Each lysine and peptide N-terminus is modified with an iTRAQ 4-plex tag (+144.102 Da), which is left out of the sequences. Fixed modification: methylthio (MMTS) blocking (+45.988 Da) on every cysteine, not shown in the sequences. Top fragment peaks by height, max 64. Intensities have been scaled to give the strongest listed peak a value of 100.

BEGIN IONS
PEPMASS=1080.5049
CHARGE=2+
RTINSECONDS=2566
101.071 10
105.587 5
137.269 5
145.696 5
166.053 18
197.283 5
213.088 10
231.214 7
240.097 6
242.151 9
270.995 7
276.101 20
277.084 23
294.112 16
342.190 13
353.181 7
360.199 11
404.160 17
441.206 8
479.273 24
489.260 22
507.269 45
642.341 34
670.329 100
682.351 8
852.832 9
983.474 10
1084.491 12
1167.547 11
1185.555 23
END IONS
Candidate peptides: {"AGSFYPSETTPSQQLQQM[+15.9949]": 0.90}
Modified residues: oxidation on M18
Calculated mass: 2158.9963 Da
Intensity explained: 85%
Cleavages seen: 8 of 17
Precursor neutral mass: 2158.995 Da
Peptide ends: one end was not made by the enzyme
Order not fixed by the main ion series: A1-S3, P6-E8, P11-Q16
Labelled peaks: 670.329 -> b5; 507.269 -> b4; 642.341 -> a5; 479.273 -> a4; 1185.555 -> b10; 277.084 -> y2-NH3; 489.260 -> b4-H2O; 276.101 -> y2-H2O; 166.053 -> y1; 404.160 -> y3-H2O; 294.112 -> y2; 342.190 -> b3-H2O; 1084.491 -> b9; 1167.547 -> b10-H2O; 360.199 -> b3; 101.071 -> imm Q; 983.474 -> b8; 242.151 -> internal QL; 682.351 -> internal PSQQLQ

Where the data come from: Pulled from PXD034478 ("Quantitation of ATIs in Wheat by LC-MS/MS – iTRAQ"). Species listed for the study: Triticum aestivum and Triticum turgidum subsp. durum. Conditions of this sample: material: wholemeal flour (grain); extract: total extractable protein (50% 1-propanol, Tris-HCl, DTT), tryptic peptides; itraq mix: control cultivar (114, 116) and ATI-silenced line (115, 117). The proteins were cleaved with trypsin. MS/MS acquired on Q Exactive HF.